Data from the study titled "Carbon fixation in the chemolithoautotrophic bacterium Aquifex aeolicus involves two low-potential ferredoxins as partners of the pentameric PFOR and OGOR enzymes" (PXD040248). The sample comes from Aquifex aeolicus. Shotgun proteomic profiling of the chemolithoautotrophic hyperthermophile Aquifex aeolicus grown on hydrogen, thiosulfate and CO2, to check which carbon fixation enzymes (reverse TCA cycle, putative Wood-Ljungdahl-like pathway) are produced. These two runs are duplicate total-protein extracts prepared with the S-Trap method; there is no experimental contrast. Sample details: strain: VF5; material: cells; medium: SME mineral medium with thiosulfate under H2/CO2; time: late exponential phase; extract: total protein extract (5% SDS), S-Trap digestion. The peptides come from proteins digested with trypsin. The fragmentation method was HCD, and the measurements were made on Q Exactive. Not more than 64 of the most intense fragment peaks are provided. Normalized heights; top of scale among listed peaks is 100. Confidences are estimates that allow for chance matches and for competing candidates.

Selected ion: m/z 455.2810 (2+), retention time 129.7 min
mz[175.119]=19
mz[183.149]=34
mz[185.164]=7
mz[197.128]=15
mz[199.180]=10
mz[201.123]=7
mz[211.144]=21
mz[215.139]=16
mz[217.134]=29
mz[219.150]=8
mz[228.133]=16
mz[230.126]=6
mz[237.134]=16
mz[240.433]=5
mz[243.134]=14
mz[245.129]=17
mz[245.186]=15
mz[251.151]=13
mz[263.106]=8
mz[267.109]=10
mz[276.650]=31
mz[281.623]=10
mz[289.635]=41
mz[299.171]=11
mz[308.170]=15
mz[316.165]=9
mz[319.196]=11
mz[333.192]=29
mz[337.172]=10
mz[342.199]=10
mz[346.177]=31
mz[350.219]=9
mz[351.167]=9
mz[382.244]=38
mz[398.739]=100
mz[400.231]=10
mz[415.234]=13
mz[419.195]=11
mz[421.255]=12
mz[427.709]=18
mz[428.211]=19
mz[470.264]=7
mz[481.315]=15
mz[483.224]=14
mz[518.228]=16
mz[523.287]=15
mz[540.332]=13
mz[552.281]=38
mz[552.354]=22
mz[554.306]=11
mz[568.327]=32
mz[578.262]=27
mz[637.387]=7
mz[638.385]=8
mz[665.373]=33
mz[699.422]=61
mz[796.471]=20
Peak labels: [(398.74, "y7(2+)"), (699.42, "y6"), (382.24, "y3"), (183.15, "a2"), (665.37, "b6"), (333.19, "b6(2+)"), (552.35, "y5"), (211.14, "b2"), (796.47, "y7"), (481.32, "y4"), (308.17, "internal AVH"), (245.19, "y2"), (415.23, "internal PFAV"), (421.26, "internal AVHL"), (316.17, "internal PFA"), (350.22, "y6(2+)"), (637.39, "a6")]
Peptide: LPFAVHLI, probability 99%
Explained intensity: 42%
Bond coverage: 6 of 7
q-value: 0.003
Specificity: one end was not made by the enzyme